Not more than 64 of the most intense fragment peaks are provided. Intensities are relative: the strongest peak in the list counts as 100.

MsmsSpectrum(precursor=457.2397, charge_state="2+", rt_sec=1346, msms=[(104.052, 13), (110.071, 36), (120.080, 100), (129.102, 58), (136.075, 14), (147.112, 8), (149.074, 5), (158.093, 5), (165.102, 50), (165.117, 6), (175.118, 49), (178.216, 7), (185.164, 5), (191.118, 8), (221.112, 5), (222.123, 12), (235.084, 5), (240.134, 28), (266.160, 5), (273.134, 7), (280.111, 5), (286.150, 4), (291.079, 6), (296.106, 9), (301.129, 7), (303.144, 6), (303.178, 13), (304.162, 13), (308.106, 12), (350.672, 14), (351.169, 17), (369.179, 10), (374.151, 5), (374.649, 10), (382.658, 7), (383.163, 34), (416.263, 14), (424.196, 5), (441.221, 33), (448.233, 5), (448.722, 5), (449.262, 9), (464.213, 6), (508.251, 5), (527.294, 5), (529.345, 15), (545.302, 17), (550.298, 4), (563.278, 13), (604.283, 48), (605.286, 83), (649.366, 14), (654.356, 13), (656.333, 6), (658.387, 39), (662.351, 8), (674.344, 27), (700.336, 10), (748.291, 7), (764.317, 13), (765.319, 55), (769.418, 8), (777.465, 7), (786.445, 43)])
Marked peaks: y1 +R at 175.118, y2 +Q at 303.178, y3 +L at 416.263, y4 +E at 545.302, y5 +E at 674.344, b2 +(-17.03)-QK at 240.134, b3 +E at 369.179, y1-NH3 at 158.093, y2-NH3 at 286.150, y4-H2O at 527.294, y5-H2O at 656.333, b2-H2O at 222.123, b3-H2O at 351.169, precursor-H2O^2 at 448.233, precursor-NH3^2 at 448.722
Hits:
- (-17.03)-QKEELQR (confident)
Modifications: cyclisation to pyroglutamate on the N-terminus | Matched intensity: 20% | Backbone bonds with an ion: 5 of 6 | From protein: Nucleobindin-2 (NUCB2, P80303) | Organism: Homo sapiens | Measured neutral mass: 912.465 Da

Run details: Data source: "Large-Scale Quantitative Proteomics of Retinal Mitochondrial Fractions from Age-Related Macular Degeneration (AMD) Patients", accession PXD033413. Source organism: Homo sapiens. Sample details: material: retinal pigment epithelium, organelle-enriched fraction; clinical group: no AMD (Minnesota Grading System stage 1). The peptides result from digestion with trypsin. Instrument used: Orbitrap Fusion Lumos.